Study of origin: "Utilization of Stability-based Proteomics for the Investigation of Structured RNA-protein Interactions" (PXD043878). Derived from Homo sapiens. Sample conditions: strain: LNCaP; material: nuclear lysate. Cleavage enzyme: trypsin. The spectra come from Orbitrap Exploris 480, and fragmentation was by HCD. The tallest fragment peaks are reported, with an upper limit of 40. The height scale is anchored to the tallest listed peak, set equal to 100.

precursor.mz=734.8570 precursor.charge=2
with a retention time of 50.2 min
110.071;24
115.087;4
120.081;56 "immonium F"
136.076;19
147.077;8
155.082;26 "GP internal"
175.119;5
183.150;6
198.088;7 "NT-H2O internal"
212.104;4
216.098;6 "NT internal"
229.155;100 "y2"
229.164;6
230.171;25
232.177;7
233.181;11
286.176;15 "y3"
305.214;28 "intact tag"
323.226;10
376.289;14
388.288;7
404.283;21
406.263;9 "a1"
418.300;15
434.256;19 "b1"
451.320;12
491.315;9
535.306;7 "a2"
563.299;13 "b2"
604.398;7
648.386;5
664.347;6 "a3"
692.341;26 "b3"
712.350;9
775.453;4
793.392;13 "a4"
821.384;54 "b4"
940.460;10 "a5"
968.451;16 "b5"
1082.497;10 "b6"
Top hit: (+304.21)-EEEEFNTGPL, probability 99%
Elemental formula: C58[13C]7H98N12[15N]2O24
Mass error: -4.0 ppm
Matched intensity: 65%
Backbone bonds with an ion: 8 of 9
Protein match: Small nuclear ribonucleoprotein Sm D2 (SNRPD2, P62316)
Residues: 20-29
Neutral mass: 1467.699 Da
Peptide ends: one end was not made by the enzyme
Residues the ladder does not order: P9-L10